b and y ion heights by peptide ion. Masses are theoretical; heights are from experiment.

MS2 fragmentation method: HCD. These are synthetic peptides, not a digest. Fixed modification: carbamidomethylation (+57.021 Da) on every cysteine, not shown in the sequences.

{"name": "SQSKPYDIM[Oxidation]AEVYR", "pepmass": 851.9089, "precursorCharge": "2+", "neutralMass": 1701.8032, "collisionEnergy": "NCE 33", "peak_list": [[175.119, 1428, "y_1"], [216.098, 6733, "b_2"], [303.130, 2654, "b_3"], [338.182, 816, "y_2"], [437.251, 1224, "y_3"], [566.293, 612, "y_4"], [636.800, 816, "y_10^2"], [637.330, 1632, "y_5"], [700.848, 612, "y_11^2"], [744.364, 816, "y_12^2"], [784.366, 816, "y_6"], [897.450, 1224, "y_7"], [1012.477, 1428, "y_8"], [1175.540, 816, "y_9"], [1272.593, 10000, "y_10"]]}

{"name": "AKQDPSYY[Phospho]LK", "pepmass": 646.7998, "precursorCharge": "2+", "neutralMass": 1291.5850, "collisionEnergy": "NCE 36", "peak_list": [[147.113, 1500, "y_1"], [200.139, 3301, "b_2"], [260.197, 800, "y_2"], [328.198, 1400, "b_3"], [425.691, 700, "y_6^2"], [443.225, 1700, "b_4"], [503.227, 2900, "y_3"], [611.281, 600, "y_9^2"], [666.290, 1600, "y_4"], [753.322, 1899, "y_5"], [790.373, 200, "b_7"], [850.375, 10000, "y_6"], [965.402, 1400, "y_7"], [1033.403, 300, "b_8"]]}

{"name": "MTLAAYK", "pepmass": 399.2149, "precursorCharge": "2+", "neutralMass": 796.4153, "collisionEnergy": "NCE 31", "peak_list": [[147.113, 4299, "y_1"], [233.095, 2700, "b_2"], [283.171, 200, "y_5^2"], [310.176, 10000, "y_2"], [346.180, 300, "b_3"], [381.213, 5698, "y_3"], [417.217, 200, "b_4"], [452.250, 8101, "y_4"], [565.334, 7002, "y_5"], [666.382, 6899, "y_6"]]}

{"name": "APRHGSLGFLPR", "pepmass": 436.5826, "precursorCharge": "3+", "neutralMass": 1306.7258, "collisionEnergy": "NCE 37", "peak_list": [[169.097, 200, "b_2"], [175.119, 2900, "y_1"], [231.632, 1100, "b_4^2"], [260.143, 1801, "b_5^2"], [272.172, 4199, "y_2"], [303.659, 2000, "b_6^2"], [325.198, 1200, "b_3"], [360.201, 200, "b_7^2"], [385.256, 2400, "y_3"], [388.712, 500, "b_8^2"], [462.257, 600, "b_4"], [492.275, 200, "y_9^2"], [519.279, 700, "b_5"], [532.324, 2500, "y_4"], [570.325, 500, "y_10^2"], [589.346, 10000, "y_5"], [606.311, 2600, "b_6"], [618.852, 1700, "y_11^2"], [702.430, 1400, "y_6"], [719.395, 100, "b_7"], [776.416, 900, "b_8"], [789.462, 600, "y_7"], [846.483, 500, "y_8"], [923.485, 200, "b_9"], [983.542, 400, "y_9"]]}

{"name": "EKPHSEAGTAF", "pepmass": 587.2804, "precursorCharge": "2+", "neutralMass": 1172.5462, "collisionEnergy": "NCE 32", "peak_list": [[166.086, 10000, "y_1"], [237.123, 5298, "y_2"], [258.145, 400, "b_2"], [338.171, 400, "y_3"], [390.188, 200, "b_7^2"], [395.193, 200, "y_4"], [418.698, 400, "b_8^2"], [469.222, 1700, "b_9^2"], [492.257, 900, "b_4"], [504.741, 1100, "b_10^2"], [682.304, 200, "y_7"], [708.331, 500, "b_6"], [779.368, 700, "b_7"], [819.363, 600, "y_8"], [836.390, 1500, "b_8"], [916.416, 2500, "y_9"], [937.437, 3501, "b_9"], [1008.474, 3201, "b_10"]]}

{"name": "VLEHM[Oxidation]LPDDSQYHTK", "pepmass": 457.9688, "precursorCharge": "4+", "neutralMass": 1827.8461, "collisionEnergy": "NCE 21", "peak_list": [[147.113, 200, "y_1"], [213.160, 1300, "b_2"], [248.160, 400, "y_2"], [313.652, 400, "b_5^2"], [364.165, 1100, "y_9^3"], [370.194, 500, "b_6^2"], [382.190, 900, "y_6^2"], [385.219, 300, "y_3"], [439.704, 700, "y_7^2"], [450.871, 100, "y_11^3"], [479.261, 100, "b_4"], [496.558, 800, "y_12^3"], [497.217, 700, "y_8^2"], [527.905, 700, "b_13^3"], [533.747, 500, "b_9^2"], [539.572, 6099, "y_13^3"], [545.744, 5898, "y_9^2"], [548.283, 900, "y_4"], [577.263, 10000, "b_10^2"], [602.286, 400, "y_10^2"], [626.297, 400, "b_5"], [675.803, 300, "y_11^2"], [739.381, 400, "b_6"], [744.333, 200, "y_12^2"], [763.373, 200, "y_6"], [878.400, 200, "y_7"], [993.427, 100, "y_8"]]}

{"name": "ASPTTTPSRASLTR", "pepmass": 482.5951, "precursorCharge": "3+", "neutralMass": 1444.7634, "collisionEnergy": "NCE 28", "peak_list": [[159.076, 1163, "b_2"], [444.257, 1396, "y_8^2"], [494.780, 1163, "y_9^2"], [545.304, 6281, "y_10^2"], [595.828, 6746, "y_11^2"], [644.354, 10000, "y_12^2"]]}